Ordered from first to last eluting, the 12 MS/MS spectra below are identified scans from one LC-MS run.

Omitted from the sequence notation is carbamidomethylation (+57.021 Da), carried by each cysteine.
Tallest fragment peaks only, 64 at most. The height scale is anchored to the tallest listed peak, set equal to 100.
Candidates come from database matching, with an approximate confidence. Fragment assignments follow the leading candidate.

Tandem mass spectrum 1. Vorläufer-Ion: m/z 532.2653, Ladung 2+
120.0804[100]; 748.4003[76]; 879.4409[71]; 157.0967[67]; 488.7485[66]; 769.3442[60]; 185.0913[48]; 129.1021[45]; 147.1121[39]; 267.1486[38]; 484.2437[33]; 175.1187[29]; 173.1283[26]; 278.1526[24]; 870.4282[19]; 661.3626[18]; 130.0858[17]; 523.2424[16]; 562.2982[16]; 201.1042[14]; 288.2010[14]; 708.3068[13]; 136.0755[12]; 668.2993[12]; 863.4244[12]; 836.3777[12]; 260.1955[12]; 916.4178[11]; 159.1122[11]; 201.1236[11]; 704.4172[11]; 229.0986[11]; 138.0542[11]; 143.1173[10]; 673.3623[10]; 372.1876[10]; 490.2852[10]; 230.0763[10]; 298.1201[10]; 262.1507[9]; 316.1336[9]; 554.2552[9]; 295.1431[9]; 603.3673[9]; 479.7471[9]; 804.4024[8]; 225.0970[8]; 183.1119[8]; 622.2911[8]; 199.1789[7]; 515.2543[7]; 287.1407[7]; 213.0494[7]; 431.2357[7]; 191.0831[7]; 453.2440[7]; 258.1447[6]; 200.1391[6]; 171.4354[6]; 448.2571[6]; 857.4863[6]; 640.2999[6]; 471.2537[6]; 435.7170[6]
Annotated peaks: y(1) 147.1121, y(2) 278.1526, y(4) 448.2571, y(5) 562.2982, y(6) 661.3626, y(7) 748.4003, y(8) 879.4409, y(9)^2 488.7485, b(2) 185.0913, b(3) 316.1336, y(1)-H2O 129.1021, y(1)-NH3 130.0858, y(4)-NH3 431.2357, y(9)-H2O^2 479.7471, b(3)-H2O 298.1201, b(8)-NH3 769.3442, a(2) 157.0967, int(PM-CO) 201.1042, int(PM) 229.0986, int(SVNA) 372.1876
Candidate peptides:
* SPMSVNAVMK, very high, 99%

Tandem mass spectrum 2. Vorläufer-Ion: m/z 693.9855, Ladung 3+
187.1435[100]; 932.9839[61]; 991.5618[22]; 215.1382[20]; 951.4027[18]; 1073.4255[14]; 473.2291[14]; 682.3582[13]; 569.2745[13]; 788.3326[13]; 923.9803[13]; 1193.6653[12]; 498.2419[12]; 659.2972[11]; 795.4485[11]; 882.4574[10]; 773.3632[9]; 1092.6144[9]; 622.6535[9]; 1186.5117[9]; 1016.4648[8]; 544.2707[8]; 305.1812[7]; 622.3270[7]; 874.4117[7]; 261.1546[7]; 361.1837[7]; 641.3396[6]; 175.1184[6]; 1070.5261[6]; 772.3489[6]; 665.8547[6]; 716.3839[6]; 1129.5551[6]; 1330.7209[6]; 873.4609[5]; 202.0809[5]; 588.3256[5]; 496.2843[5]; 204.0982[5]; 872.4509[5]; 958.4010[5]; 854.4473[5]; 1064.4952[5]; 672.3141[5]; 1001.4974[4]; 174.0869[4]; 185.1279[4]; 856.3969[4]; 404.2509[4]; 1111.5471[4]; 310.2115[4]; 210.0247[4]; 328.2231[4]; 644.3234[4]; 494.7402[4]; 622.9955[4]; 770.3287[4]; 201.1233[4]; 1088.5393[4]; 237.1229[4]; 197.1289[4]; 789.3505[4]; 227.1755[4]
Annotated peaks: y(2) 261.1546, y(4) 473.2291, y(4)^2 237.1229, y(5) 544.2707, y(6) 659.2972, y(7) 788.3326, y(8) 951.4027, y(9) 1064.4952, b(8) 772.3489, b(10) 1016.4648, b(11) 1129.5551, y(7)-H2O 770.3287, b(11)-H2O 1111.5471
Candidate peptides:
* EKEAAGEGPFLYEDAPDNK, high, 90%

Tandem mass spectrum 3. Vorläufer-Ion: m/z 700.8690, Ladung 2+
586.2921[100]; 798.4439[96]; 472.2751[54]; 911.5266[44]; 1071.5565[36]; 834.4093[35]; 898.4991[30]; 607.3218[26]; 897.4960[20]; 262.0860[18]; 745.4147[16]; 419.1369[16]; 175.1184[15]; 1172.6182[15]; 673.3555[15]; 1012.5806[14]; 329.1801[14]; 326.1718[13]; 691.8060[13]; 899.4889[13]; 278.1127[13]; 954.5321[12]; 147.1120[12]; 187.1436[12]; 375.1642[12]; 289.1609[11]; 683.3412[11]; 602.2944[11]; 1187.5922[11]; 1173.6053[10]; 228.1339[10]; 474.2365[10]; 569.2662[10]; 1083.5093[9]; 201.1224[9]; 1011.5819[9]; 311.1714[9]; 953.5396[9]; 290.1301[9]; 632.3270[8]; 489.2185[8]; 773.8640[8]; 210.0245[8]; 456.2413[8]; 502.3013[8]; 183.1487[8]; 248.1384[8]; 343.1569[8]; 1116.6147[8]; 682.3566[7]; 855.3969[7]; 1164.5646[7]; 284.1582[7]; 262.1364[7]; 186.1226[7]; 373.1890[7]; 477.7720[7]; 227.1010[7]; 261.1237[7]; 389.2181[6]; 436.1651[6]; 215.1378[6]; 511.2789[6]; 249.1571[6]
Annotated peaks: y(1) 175.1184, y(2) 289.1609, y(5) 586.2921, y(7) 798.4439, y(8) 911.5266, y(9) 1071.5565, b(3) 228.1339, b(4) 329.1801, b(6) 602.2944, y(5)-NH3 569.2662, b(4)-H2O 311.1714, int(VT) 201.1224, int(TC) 262.0860, int(CIV) 373.1890, int(VTCI) 474.2365
Candidate peptides:
* AGVTCIVLPAENR selected as M+1, very high, 99%

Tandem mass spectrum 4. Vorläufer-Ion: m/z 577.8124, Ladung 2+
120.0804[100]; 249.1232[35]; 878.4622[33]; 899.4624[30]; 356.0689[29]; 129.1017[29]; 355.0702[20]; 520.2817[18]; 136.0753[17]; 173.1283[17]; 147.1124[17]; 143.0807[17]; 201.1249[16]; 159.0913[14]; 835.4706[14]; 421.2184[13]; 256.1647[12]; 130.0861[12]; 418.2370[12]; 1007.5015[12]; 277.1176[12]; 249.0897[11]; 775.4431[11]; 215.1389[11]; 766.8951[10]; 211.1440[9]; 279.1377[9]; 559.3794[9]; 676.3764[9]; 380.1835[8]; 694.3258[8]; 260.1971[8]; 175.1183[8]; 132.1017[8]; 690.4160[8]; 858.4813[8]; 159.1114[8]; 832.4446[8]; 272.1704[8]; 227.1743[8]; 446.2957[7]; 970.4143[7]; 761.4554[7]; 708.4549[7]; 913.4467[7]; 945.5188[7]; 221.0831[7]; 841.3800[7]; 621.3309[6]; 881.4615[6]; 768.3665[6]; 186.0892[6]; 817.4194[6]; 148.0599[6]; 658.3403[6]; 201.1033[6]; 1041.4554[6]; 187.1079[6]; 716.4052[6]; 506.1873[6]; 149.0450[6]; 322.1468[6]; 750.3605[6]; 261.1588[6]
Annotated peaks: y(1) 132.1017, y(2) 279.1377, y(3) 380.1835, y(8) 899.4624, b(2) 143.0807, b(3) 256.1647, b(7) 676.3764, b(8) 775.4431, y(2)-CH4SO 215.1389, b(9)-H2O 858.4813
Candidate peptides:
* AALPSHVVTM[Oxidation]L, high, 85%

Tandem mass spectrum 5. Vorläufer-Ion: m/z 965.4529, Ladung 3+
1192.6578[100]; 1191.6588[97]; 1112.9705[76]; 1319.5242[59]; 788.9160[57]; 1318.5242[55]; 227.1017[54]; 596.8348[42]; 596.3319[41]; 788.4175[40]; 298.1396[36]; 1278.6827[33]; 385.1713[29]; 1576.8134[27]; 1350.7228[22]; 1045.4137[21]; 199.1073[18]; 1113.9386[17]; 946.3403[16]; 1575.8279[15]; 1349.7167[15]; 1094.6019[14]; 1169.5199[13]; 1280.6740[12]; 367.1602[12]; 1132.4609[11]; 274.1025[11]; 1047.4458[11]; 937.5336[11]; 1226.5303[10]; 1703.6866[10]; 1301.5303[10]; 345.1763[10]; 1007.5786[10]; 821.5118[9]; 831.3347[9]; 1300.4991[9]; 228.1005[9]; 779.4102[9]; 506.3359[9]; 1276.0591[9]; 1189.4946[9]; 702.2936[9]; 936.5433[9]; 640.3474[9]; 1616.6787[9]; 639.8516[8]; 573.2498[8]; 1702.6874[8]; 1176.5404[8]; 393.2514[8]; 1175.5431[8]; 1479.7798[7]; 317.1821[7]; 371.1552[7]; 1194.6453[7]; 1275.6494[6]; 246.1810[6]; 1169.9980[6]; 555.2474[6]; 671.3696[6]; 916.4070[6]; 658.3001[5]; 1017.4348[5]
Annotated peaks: y(2) 246.1810, y(3) 393.2514, y(4) 506.3359, y(7) 821.5118, y(8) 936.5433, y(9) 1007.5786, y(10) 1094.6019, y(11) 1191.6588, y(11)^2 596.3319, y(12) 1278.6827, y(12)^2 639.8516, y(13) 1349.7167, y(15) 1575.8279, y(15)^2 788.4175, b(5) 573.2498, b(6) 702.2936, b(7) 831.3347, b(9) 1045.4137, b(10) 1132.4609, b(11) 1189.4946, b(12) 1318.5242, b(16) 1702.6874, y(15)-H2O^2 779.4102, b(5)-H2O 555.2474, b(12)-H2O 1300.4991, a(9) 1017.4348, int(SGE) 274.1025, int(PEA) 298.1396, int(SGEP) 371.1552, int(PEAS) 385.1713, y(11)^2 M+1 596.8348, y(12)^2 M+1 640.3474, y(15)^2 M+1 788.9160, y(11) M+1 1192.6578, b(12) M+1 1319.5242, y(13) M+1 1350.7228, b(16) M+1 1703.6866
Candidate peptides:
* AEDKEEEDVSGEPEASPSADTTILFVK selected as M+1, very high, 99%

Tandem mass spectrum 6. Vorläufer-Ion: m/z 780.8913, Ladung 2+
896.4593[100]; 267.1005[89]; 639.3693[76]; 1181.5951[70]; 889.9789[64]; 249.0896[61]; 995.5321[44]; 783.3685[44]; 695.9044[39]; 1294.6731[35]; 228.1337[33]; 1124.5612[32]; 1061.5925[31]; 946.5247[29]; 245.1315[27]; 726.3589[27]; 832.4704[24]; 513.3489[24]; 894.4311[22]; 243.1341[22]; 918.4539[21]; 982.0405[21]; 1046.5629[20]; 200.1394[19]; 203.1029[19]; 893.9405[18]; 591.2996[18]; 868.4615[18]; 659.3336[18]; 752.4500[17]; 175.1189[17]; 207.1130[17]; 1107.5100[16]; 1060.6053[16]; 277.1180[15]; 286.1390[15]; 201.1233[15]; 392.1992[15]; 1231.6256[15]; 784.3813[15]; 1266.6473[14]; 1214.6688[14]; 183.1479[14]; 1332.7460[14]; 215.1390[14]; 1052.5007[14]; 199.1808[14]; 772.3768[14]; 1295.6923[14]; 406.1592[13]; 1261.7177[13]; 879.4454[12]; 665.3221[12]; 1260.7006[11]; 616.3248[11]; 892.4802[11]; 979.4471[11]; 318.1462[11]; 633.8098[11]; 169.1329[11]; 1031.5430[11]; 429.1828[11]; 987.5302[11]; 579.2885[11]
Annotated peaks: y(2) 267.1005, y(6) 665.3221, b(5) 579.2885, b(6) 726.3589, b(7) 783.3685, b(7)^2 392.1992, b(8) 896.4593, b(9) 995.5321, b(10) 1124.5612, b(11) 1181.5951, b(11)^2 591.2996, b(12) 1294.6731, y(2)-CH4SO 203.1029, y(2)-H2O 249.0896, b(8)-NH3 879.4454, a(8) 868.4615, p-NH3^2 772.3768, int(VEG) 286.1390, int(GLM[Oxidation]) 318.1462
Candidate peptides:
* VIHDNFGIVEGLM[Oxidation]T, very high, 99%

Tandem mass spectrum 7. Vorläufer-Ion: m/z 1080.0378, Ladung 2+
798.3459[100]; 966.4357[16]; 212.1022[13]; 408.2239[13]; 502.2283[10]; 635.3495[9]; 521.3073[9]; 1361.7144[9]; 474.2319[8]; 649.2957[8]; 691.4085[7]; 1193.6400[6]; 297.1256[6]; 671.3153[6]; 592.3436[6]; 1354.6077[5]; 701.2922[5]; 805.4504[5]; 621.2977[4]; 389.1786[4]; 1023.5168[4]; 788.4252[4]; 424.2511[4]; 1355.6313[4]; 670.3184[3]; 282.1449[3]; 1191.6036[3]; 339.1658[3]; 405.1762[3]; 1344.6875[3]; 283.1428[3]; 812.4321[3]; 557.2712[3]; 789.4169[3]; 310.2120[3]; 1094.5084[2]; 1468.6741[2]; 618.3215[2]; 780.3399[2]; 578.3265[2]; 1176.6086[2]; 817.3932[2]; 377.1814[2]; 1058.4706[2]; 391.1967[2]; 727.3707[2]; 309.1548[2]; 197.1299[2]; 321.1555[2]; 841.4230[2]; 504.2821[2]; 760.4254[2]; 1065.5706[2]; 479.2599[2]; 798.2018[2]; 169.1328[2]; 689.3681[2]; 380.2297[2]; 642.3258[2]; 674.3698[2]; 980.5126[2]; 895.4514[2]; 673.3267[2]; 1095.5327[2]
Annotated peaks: y(2) 297.1256, y(6) 701.2922, y(7) 798.3459, y(9) 966.4357, y(12) 1354.6077, b(5) 479.2599, b(6) 578.3265, b(7) 691.4085, b(8) 805.4504, b(10) 1065.5706, b(11) 1193.6400, b(13) 1361.7144, y(7)-H2O 780.3399, b(8)-NH3 788.4252, b(11)-NH3 1176.6086, b(13)-NH3 1344.6875, int(VP-CO) 169.1328, int(VP) 197.1299, int(PN) 212.1022, int(PPS) 282.1449, int(PNP) 309.1548, int(PVI) 310.2120, int(PPSG) 339.1658, int(PYQ) 389.1786, int(PSGY) 405.1762, int(VPNP) 408.2239, int(NPVI) 424.2511, int(PPSGY) 502.2283, int(PNPVI) 521.3073, int(PYQPA) 557.2712, int(PNPVIN) 635.3495, int(PPSGYF) 649.2957
Candidate peptides:
* AVPNPVINPYQPAPPSGYFM, high, 90%

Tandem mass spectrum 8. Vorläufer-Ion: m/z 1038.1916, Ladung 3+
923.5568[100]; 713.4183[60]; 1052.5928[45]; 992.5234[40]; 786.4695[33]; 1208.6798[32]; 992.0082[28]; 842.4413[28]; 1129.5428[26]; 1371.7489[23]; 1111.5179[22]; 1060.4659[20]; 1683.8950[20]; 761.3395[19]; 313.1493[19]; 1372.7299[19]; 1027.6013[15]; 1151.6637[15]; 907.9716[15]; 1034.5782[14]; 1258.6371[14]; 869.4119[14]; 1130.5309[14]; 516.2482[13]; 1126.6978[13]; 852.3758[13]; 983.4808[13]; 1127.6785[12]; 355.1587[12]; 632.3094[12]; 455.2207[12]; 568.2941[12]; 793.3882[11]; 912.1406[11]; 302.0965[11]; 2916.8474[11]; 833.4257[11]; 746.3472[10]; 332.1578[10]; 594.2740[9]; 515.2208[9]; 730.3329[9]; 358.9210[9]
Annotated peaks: y(6) 713.4183, y(8) 923.5568, y(9) 1052.5928, y(10) 1151.6637, y(11) 1208.6798, y(12) 1371.7489, y(15) 1683.8950, y(15)^2 842.4413, y(16)^2 907.9716, y(18)^2 992.0082, b(3) 302.0965, b(11) 1129.5428, y(9)-H2O 1034.5782, b(9)-H2O 869.4119, b(10)-NH3 983.4808, b(11)-H2O 1111.5179, int(PNT) 313.1493, int(PQE) 355.1587
Candidate peptides:
* DEGLTNGSILEPAMPNTYGVEPLPQEVLK selected as M+1, high, 90%

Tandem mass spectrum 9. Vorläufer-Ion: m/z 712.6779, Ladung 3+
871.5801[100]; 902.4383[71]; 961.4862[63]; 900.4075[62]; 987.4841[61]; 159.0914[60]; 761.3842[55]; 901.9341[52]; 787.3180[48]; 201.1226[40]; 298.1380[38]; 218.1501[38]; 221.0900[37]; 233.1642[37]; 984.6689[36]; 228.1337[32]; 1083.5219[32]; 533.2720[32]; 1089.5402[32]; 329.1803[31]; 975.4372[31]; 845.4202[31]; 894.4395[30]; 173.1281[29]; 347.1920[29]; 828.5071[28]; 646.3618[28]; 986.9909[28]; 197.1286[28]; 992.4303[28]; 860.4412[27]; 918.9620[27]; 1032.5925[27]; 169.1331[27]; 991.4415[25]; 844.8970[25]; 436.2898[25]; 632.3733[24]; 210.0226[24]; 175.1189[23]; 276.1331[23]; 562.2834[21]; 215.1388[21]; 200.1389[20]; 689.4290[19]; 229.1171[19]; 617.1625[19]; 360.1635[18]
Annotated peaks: y(2) 218.1501, y(3) 347.1920, y(4) 533.2720, y(5) 646.3618, y(6) 761.3842, y(7) 860.4412, y(8) 961.4862, y(9) 1089.5402, y(14)^2 844.8970, y(15)^2 901.9341, y(17)^2 986.9909, b(2) 221.0900, b(7) 787.3180, b(8) 900.4075, y(2)-H2O 200.1389, y(2)-NH3 201.1226, y(3)-H2O 329.1803, int(IN) 228.1337, int(DL) 229.1171, int(FQ) 276.1331, imm(W) 159.0914, y(15)^2 M+1 902.4383, y(17)^2 M+1 987.4841
Candidate peptides:
* YGINTTDIFQTVDLWEAK and a sodium ion in place of a proton (+21.982 Da), position not fixed by the fragments, high, 90%

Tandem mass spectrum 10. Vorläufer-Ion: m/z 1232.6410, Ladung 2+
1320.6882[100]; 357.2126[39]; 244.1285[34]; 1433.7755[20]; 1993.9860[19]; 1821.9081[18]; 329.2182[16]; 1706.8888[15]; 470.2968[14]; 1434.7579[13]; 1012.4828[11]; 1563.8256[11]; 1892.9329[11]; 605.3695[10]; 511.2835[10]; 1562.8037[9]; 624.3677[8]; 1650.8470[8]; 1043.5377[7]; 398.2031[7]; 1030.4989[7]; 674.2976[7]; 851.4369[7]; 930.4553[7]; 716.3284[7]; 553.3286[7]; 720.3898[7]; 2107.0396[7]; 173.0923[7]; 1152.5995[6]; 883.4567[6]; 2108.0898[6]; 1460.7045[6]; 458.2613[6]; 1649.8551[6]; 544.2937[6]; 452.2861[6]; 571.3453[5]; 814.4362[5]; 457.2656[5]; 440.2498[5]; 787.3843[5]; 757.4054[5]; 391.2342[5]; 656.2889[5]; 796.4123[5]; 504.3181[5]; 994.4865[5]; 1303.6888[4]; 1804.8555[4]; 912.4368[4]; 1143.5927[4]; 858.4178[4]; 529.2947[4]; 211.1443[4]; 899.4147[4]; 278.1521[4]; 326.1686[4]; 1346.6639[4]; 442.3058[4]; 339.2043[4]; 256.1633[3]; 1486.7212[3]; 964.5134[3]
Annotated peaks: y(2) 278.1521, y(3) 391.2342, y(4) 504.3181, y(5) 605.3695, y(6) 720.3898, y(7) 851.4369, y(8) 964.5134, y(10) 1152.5995, y(12) 1320.6882, y(13) 1433.7755, y(14) 1562.8037, y(15) 1649.8551, y(16) 1706.8888, y(17) 1821.9081, y(18) 1892.9329, y(19) 1993.9860, y(20) 2107.0396, b(2) 173.0923, b(3) 244.1285, b(4) 357.2126, b(5) 470.2968, b(6) 571.3453, b(8) 757.4054, b(9) 814.4362, b(11) 1030.4989, b(12) 1143.5927, y(12)-NH3 1303.6888, y(17)-NH3 1804.8555, b(4)-H2O 339.2043, b(5)-H2O 452.2861, b(6)-H2O 553.3286, b(7)-H2O 624.3677, b(9)-H2O 796.4123, b(10)-H2O 883.4567, b(11)-H2O 1012.4828, a(4) 329.2182, int(IP) 211.1443, int(AAI) 256.1633, y(15) M+1 1650.8470
Candidate peptides:
* TAAIITADGSEIPASTLMDTLLMK selected as M+1, very high, 99%

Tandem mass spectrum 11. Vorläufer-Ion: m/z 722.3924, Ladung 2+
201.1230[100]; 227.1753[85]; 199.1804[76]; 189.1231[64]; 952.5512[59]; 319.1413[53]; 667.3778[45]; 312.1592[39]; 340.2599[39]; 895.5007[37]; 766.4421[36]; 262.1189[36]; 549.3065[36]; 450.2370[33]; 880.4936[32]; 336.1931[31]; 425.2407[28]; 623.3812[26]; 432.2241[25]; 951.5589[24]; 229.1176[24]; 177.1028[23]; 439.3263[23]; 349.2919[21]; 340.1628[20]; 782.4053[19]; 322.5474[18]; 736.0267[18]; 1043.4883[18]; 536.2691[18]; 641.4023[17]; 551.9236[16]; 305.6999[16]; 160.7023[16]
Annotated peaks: y(2) 189.1231, y(3) 336.1931, y(5) 450.2370, y(6) 549.3065, b(2) 229.1176, b(8) 782.4053, b(9) 895.5007, a(2) 201.1230, int(GGF) 262.1189, int(GGFG) 319.1413, int(PNGA) 340.1628
Candidate peptides:
* DIPNGATLLVGGFGL, high, 90%

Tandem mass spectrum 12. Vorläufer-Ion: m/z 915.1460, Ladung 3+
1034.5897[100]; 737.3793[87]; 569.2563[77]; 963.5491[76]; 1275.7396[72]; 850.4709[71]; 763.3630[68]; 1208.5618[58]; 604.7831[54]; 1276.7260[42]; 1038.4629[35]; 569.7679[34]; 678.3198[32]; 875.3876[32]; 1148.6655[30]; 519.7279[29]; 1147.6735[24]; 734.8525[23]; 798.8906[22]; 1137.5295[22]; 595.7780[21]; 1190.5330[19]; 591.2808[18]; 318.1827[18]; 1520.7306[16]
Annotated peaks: y(6) 737.3793, y(7) 850.4709, y(8) 963.5491, y(9) 1034.5897, y(10) 1147.6735, y(12) 1275.7396, b(7) 875.3876, b(8) 1038.4629, b(9) 1137.5295, b(10) 1208.5618, b(10)-H2O 1190.5330, int(VAF) 318.1827
Candidate peptides:
* QEVNFQEYVAFLGALALIYNEALK, high, 90%

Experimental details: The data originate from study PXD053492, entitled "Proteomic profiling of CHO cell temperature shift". Organism(s): Cricetulus griseus. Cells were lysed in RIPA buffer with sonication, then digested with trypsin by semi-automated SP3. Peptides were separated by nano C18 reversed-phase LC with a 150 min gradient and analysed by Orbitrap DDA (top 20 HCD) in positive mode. Recorded for this sample: strain: CHO-K1 (monoclonal antibody producing); material: cells; medium: SFM-II; treatment: temperature shift to 31 °C. The peptides come from proteins digested with trypsin. These are HCD spectra acquired on Orbitrap Eclipse.